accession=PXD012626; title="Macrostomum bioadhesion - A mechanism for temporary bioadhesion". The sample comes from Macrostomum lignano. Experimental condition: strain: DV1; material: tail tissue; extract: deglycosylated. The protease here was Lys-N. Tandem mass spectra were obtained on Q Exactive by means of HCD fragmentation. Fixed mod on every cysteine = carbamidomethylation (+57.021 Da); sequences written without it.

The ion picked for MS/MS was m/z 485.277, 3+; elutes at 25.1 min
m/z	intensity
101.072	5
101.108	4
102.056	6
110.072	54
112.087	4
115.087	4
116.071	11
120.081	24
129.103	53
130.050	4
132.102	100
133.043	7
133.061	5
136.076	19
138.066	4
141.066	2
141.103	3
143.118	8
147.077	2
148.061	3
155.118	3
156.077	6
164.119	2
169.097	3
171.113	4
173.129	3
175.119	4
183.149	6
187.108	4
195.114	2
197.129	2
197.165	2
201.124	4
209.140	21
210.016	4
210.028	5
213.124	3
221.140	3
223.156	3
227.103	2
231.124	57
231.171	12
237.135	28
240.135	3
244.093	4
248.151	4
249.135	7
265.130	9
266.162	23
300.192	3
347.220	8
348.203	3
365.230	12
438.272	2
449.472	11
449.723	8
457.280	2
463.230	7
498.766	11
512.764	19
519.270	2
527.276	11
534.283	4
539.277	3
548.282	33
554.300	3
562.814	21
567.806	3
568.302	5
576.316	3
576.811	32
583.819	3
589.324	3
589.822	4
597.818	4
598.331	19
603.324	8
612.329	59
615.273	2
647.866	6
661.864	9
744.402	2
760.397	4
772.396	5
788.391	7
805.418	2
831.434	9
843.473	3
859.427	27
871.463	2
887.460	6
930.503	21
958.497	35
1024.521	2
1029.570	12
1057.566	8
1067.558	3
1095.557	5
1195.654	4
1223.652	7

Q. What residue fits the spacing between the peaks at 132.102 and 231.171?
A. The separation is 99.069, consistent with valine (V) at residue mass 99.068.

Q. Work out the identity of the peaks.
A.
mz,ion
101.108,a1
110.072,imm. H
112.087,imm. R-NH3
132.102,y1
231.171,y2
248.151,b2-H2O
249.135,b2-NH3
266.162,b2
347.220,b3-H2O
348.203,b3-NH3
365.230,b3
498.766,b9++
527.276,b10++
567.806,b11-H2O++
568.302,b11-NH3++
576.811,b11++
603.324,b12-H2O++
612.329,b12++
661.864,b13++
1195.654,a12
1223.652,b12

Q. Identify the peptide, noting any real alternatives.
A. KHVSSSVRDGVAVL
Conf.: near certain
Lower-ranked matches: none found

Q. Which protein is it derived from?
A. Trifunctional enzyme subunit alpha, mitochondrial (A0A1I8JDX9), residues 43 to 56; it is shared, with other genes numbering 4.

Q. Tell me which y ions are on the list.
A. y1 and y2.

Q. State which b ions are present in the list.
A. b2, b3, b9, b10, b11, b12 and b13.